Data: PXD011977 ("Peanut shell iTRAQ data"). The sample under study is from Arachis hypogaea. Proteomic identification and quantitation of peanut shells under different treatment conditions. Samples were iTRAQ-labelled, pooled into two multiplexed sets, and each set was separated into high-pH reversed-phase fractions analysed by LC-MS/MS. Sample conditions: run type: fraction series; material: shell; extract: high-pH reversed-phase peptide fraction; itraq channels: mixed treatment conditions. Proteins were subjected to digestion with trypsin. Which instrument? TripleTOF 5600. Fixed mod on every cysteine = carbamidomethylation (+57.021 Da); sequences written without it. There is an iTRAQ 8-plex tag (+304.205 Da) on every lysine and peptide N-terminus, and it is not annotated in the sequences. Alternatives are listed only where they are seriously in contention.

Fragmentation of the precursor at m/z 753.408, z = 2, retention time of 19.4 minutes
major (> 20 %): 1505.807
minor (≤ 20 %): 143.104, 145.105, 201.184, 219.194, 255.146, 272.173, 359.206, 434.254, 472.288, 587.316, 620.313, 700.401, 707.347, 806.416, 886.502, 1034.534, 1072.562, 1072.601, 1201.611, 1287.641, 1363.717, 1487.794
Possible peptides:
  EGESVLDLSPR (confidence 99%)
Mods: only the fixed ones | Explained intensity: 86% | Backbone bonds with an ion: 8 of 10 | Organism: Arachis hypogaea
Ions assigned:
255.15	y2-NH3
272.17	y2
359.21	y3
434.25	b1
472.29	y4
587.32	y5
620.31	b3
700.40	y6
707.35	b4
806.42	b5
886.50	y8
1034.53	b7
1072.56	y10
1505.81	parent